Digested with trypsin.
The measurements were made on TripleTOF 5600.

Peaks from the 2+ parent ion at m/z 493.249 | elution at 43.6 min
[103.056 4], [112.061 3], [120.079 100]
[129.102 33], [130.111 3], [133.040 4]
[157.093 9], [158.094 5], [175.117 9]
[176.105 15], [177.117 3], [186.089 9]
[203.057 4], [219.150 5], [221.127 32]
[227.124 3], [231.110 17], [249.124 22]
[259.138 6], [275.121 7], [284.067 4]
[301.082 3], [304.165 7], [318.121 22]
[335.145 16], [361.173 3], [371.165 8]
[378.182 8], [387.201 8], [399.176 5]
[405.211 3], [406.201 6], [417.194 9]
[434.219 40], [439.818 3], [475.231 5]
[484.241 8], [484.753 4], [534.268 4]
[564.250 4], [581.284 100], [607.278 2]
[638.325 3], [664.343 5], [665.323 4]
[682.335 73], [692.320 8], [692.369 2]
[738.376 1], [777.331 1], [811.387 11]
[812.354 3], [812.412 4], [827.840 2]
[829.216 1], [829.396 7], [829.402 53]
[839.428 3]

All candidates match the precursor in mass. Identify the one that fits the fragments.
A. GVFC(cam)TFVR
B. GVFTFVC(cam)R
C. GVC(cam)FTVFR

B, that is, GVFTFVC(cam)R. Count the b and y ions that match: 5 for A, 9 for B and 3 for C.

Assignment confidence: very strong, 99%
Ion assignments:
Imm-F	120.079
a2+	129.102
y1-NH3+	158.094
y1+	175.117
internal-FT-CO	221.127
internal-FT	249.124
b3+	304.165
y2-NH3+	318.121
y2+	335.145
b4-H2O+	387.201
b4+	405.211
y6-H2O++	406.201
y3-NH3+	417.194
y3+	434.219
prec-H2O++	484.241
b5-H2O+	534.268
y4-NH3+	564.250
y4+	581.284
y5+	682.335
b7+	811.387
y6+	829.402